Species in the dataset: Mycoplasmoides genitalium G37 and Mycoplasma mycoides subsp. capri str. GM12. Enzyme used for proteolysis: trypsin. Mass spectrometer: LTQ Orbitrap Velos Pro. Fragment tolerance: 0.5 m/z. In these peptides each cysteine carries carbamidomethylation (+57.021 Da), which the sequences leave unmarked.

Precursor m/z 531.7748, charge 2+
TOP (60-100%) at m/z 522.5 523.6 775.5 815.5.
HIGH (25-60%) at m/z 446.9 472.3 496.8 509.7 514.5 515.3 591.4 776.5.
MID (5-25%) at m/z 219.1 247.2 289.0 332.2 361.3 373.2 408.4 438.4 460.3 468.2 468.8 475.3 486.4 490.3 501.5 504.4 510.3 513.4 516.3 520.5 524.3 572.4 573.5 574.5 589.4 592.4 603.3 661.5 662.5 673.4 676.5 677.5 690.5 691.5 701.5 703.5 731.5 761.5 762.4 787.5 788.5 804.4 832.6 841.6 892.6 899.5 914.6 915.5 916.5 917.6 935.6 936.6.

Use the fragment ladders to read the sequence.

A precursor at m/z 531.7748 with charge 2+ means a neutral mass of 1061.535 Da.

y series, C-terminal residue first, counted from water plus a proton (19.018):
y? 332.2: +313.2 = a stretch that the mass alone does not identify
y? 460.3: +128.1 = K/Q
y? 591.4: +131.1 = M
y? 690.5: +99.1 = V
y? 761.5: +71.0 = A
y? 892.6: +131.1 = M
Delta mass, final y ion to intact peptide (MH+): 169.9 = a gap, perhaps A + V, or G + L/I

Reading from the N-terminal end, the b series starts at a proton (1.007):
b? 373.2: +372.2 = possibly W + W
b? 472.3: +99.1 = V
b? 603.3: +131.0 = M
b? 731.5: +128.2 = K/Q
b? 788.5: +57.0 = G
b? 916.5: +128.0 = K/Q
Last b ion to whole peptide (MH+, less water): 128.0 = K/Q

The steps fix <gap 169.9>MAVM(K/Q)G(K/Q)(K/Q), where a mass stands for residues that they leave open.

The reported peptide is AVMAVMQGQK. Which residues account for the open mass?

AV accounts for the 169.9 gap (calc. 170.106).
Whole peptide: calculated 1061.536 Da, measured 1061.535.

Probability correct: 99%
Peaks accounted for:
y3 +GQK	332.2
y4 +Q	460.3
y5 +M	591.4
y6 +V	690.5
y7 +A	761.5
y8 +M	892.6
y8++	446.9
b4	373.2
b5 +V	472.3
b6 +M	603.3
b7 +Q	731.5
b8 +G	788.5
b9 +Q	916.5
y6-NH3	673.4
b9-NH3	899.5
parent-H2O++	522.5
y5 13C	592.4
y6 13C	691.5
y7 13C	762.4